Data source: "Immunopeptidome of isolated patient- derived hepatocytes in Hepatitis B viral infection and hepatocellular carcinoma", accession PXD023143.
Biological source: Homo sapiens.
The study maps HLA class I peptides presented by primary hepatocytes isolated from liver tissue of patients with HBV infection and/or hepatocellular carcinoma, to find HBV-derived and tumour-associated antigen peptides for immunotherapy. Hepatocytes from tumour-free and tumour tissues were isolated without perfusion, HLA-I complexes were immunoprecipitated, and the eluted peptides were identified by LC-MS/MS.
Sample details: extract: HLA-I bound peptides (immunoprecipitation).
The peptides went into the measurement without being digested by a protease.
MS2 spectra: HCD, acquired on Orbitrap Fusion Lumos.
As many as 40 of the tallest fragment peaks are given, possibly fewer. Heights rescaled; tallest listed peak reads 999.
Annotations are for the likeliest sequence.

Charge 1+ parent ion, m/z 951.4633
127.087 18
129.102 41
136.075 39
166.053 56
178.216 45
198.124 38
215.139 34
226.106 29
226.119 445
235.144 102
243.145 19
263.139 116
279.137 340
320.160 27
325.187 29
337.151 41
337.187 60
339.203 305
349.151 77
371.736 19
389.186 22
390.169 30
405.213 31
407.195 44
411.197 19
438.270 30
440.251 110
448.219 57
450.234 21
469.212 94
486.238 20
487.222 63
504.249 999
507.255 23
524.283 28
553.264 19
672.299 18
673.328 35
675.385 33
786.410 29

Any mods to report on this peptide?
Yes, as follows: oxidation on M8.

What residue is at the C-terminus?
Methionine, M.

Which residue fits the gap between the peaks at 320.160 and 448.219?
A gap of 128.059 fits glutamine (Q), residue mass 128.059.

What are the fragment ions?
immonium Y = 136.075 | y1 = 166.053 | int(QP-CO) = 198.124 | y2-CH4SO = 215.139 | int(QP) = 226.119 | a2 = 235.144 | b2 = 263.139 | y2 = 279.137 | b3 = 320.160 | int(PQL) = 339.203 | int(YGQ) = 349.151 | y3-H2O = 389.186 | y3 = 407.195 | int(GQPQ) = 411.197 | y4-CH4SO = 440.251 | b4 = 448.219 | y4-H2O = 486.238 | y4-NH3 = 487.222 | y4 = 504.249 | y6-NH3 = 672.299 | b6 = 673.328 | b7 = 786.410

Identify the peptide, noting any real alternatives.
VYGQPQLM[Oxidation]
Confidence: confident